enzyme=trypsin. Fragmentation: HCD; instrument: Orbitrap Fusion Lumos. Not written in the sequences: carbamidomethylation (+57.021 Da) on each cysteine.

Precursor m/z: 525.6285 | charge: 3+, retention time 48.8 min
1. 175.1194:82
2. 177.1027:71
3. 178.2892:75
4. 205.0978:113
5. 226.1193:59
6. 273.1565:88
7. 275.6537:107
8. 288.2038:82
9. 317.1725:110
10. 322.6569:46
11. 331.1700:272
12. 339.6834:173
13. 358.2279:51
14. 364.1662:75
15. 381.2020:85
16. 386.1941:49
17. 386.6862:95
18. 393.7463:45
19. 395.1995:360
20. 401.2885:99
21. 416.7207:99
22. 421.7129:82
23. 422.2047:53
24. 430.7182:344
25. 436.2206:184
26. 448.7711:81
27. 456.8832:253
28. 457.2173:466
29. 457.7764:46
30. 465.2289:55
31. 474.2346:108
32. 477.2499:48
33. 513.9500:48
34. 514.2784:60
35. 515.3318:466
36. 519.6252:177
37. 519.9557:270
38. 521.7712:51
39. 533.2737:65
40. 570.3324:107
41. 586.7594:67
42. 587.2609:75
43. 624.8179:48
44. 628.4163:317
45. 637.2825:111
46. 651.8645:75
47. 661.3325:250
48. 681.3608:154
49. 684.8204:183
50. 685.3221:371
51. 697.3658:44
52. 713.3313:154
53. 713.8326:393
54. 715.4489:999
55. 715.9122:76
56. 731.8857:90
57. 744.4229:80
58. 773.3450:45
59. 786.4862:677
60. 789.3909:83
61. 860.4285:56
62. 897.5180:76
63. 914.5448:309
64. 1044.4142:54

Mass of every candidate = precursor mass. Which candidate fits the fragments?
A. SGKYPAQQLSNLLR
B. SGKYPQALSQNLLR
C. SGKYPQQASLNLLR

Result: C, SGKYPQQASLNLLR. Totals of matched b and y ions: 15 for A, 15 for B and 25 for C.

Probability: 99%
Assignments: 175.12 is y1 +R; 288.20 is y2 +L; 401.29 is y3 +L; 515.33 is y4 +N; 628.42 is y5 +L; 715.45 is y6 +S; 358.23 is y6 2+; 786.49 is y7 +A; 393.75 is y7 2+; 914.54 is y8 +Q; 457.78 is y8 2+; 570.33 is y10 2+ +PQ; 651.86 is y11 2+ +Y; 715.91 is y12 2+ +K; 744.42 is y13 2+ +G; 273.16 is b3 +SGK; 436.22 is b4 +Y; 533.27 is b5 +P; 661.33 is b6 +Q; 331.17 is b6 2+; 789.39 is b7 +Q; 395.20 is b7 2+; 860.43 is b8 +A; 430.72 is b8 2+; 474.23 is b9 2+ +S; 897.52 is y8-NH3; 448.77 is y8-H2O 2+; 322.66 is b6-NH3 2+; 386.19 is b7-H2O 2+; 386.69 is b7-NH3 2+; 421.71 is b8-H2O 2+; 422.20 is b8-NH3 2+; 465.23 is b9-H2O 2+; 521.77 is b10-H2O 2+; 519.63 is precursor-H2O 3+; 519.96 is precursor-NH3 3+; 226.12 is internal PQ